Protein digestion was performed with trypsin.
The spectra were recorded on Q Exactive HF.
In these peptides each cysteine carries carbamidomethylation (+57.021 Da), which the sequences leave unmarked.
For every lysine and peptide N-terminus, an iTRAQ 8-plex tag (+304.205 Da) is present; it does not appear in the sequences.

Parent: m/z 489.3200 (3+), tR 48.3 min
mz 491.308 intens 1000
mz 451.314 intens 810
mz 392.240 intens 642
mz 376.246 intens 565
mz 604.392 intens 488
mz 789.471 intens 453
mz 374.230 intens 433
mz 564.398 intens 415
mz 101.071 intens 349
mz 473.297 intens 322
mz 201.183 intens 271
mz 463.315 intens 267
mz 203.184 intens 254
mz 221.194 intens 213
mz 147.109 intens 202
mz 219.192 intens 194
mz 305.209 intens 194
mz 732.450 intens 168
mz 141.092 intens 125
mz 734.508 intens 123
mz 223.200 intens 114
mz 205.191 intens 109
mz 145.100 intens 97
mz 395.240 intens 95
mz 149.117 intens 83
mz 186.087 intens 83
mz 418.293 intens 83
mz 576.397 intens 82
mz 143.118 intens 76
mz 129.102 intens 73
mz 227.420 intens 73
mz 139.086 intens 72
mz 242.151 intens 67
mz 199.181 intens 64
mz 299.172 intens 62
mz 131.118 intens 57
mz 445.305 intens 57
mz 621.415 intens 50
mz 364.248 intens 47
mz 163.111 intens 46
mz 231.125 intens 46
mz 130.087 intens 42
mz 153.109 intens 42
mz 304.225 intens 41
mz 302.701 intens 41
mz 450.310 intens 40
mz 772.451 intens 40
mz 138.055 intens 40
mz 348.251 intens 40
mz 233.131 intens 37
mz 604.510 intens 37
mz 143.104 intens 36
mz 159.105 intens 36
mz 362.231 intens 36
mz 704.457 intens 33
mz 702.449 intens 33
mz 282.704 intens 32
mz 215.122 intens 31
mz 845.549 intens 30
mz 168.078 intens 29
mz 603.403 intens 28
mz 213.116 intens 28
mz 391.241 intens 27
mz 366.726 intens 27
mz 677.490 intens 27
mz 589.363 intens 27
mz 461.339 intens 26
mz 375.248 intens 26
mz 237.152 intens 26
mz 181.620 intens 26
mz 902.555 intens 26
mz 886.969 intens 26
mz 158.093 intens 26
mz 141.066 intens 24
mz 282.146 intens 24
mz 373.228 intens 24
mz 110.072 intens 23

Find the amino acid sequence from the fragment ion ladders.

The 3+ precursor ion, m/z 489.3200, has neutral mass 1464.938 Da.

With water plus a proton (19.018) as the starting point, the y ladder from the C-terminus reads:
y1 451.314: +432.296 = K(+304.21)
y2 564.398: +113.084 = L/I
y3 677.490: +113.092 = L/I
y4 734.508: +57.018 = G
MH+ - last y ion: 731.44 = a stretch that the mass alone does not identify

Series: b; read from: N-terminus; start: a proton (1.007):
b1 392.240: +391.233 = S with the terminal +304.21
b2 491.308: +99.068 = V
b3 604.392: +113.084 = L/I
b4 732.450: +128.058 = Q
b5 789.471: +57.021 = G
b6 902.555: +113.084 = L/I
Step from the final b ion to the whole peptide (MH+ - H2O): 545.38 = a gap that fits K(+304.21) + L/I (order open)

With a calculated mass of 1464.949 Da, SVLQGLLK is the matched peptide. Note that the steps do not separate L from I.

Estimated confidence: 0.99
Peak labels: 451.314 is y1 +K | 564.398 is y2 +L | 282.704 is y2^2 | 677.490 is y3 +L | 734.508 is y4 +G | 392.240 is b1 +S | 491.308 is b2 +V | 604.392 is b3 +L | 732.450 is b4 +Q | 789.471 is b5 +G | 902.555 is b6 +L | 473.297 is b2-18 | 772.451 is b5-17 | 364.248 is a1 | 463.315 is a2 | 576.397 is a3 | 704.457 is a4 | 158.093 is internal QG-28 | 186.087 is internal QG | 299.172 is internal LQG | 101.071 is Q immonium | 305.209 is whole tag